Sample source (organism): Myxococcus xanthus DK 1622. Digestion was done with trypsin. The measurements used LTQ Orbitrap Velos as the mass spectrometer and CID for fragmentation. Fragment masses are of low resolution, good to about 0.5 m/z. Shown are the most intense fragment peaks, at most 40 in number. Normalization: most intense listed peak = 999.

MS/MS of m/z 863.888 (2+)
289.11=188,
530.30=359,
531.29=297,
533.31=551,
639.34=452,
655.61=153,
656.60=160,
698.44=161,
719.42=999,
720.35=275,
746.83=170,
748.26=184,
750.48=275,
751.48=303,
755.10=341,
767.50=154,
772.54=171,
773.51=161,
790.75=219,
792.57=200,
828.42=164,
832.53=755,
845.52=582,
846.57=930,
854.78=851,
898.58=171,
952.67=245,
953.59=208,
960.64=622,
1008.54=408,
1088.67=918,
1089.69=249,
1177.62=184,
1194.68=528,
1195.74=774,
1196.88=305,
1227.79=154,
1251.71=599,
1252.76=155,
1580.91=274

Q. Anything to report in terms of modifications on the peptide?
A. No.

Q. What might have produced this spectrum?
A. {"SMEQYQQLWDEAAK": "very strong"}

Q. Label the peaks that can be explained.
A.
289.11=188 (y3),
530.30=359 (none),
531.29=297 (none),
533.31=551 (y5),
639.34=452 (b5),
655.61=153 (none),
656.60=160 (none),
698.44=161 (none),
719.42=999 (y6),
720.35=275 (y6 isotope),
746.83=170 (none),
748.26=184 (none),
750.48=275 (b6-NH3),
751.48=303 (none),
755.10=341 (y12++),
767.50=154 (b6),
772.54=171 (none),
773.51=161 (none),
790.75=219 (none),
792.57=200 (none),
828.42=164 (none),
832.53=755 (y7),
845.52=582 (none),
846.57=930 (none),
854.78=851 (prec-H2O++),
898.58=171 (none),
952.67=245 (none),
953.59=208 (none),
960.64=622 (y8),
1008.54=408 (b8),
1088.67=918 (y9),
1089.69=249 (y9 isotope),
1177.62=184 (b9-NH3),
1194.68=528 (b9),
1195.74=774 (none),
1196.88=305 (none),
1227.79=154 (none),
1251.71=599 (y10),
1252.76=155 (y10 isotope),
1580.91=274 (b13)

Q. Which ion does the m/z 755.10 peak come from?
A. m/z 755.10 corresponds to y12++, i.e. the last 12 residues (EQYQQLWDEAAK), charge 2+.